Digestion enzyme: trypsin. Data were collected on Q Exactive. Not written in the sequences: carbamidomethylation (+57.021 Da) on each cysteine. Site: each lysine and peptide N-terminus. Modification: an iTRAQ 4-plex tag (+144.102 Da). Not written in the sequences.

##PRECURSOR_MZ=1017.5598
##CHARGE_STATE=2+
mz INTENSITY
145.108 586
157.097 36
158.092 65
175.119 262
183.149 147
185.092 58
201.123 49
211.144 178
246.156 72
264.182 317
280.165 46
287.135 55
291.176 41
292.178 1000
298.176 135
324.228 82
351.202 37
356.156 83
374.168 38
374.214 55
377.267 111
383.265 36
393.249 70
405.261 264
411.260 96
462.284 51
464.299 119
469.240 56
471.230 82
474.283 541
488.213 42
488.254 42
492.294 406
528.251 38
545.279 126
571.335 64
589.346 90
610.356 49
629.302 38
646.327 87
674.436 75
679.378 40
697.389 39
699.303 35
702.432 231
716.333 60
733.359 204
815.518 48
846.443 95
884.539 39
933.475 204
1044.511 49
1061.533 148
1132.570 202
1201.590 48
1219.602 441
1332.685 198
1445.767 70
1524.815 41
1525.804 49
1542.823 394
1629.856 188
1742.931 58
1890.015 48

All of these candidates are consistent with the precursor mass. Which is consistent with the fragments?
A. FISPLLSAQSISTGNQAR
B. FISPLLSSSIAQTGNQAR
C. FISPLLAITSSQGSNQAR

(A)

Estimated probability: 99%
Fragment annotation:
- tag ion, 145.11
- internal SP-CO, 157.10
- y1-NH3, 158.09
- y1, 175.12
- internal PL-CO, 183.15
- internal SP, 185.09
- internal IS, 201.12
- internal PL, 211.14
- y2, 246.16
- a1, 264.18
- internal ISP-H2O, 280.17
- internal SAQ, 287.14
- b1, 292.18
- internal ISP, 298.18
- internal PLL, 324.23
- internal SAQS, 374.17
- y3, 374.21
- a2, 377.27
- b2, 405.26
- internal ISPL, 411.26
- a3, 464.30
- y4-NH3, 471.23
- b3-H2O, 474.28
- y4, 488.25
- b3, 492.29
- y5-NH3, 528.25
- y5, 545.28
- b4-H2O, 571.34
- b4, 589.35
- internal PLLSAQ, 610.36
- y6-NH3, 629.30
- y6, 646.33
- a5, 674.44
- b5, 702.43
- y7-NH3, 716.33
- y7, 733.36
- b6, 815.52
- y8, 846.44
- b7-H2O, 884.54
- y9, 933.48
- y10-NH3, 1044.51
- y10, 1061.53
- y11, 1132.57
- y12-H2O, 1201.59
- y12, 1219.60
- y13, 1332.69
- y14, 1445.77
- y15-H2O, 1524.82
- y15-NH3, 1525.80
- y15, 1542.82
- y16, 1629.86
- y17, 1742.93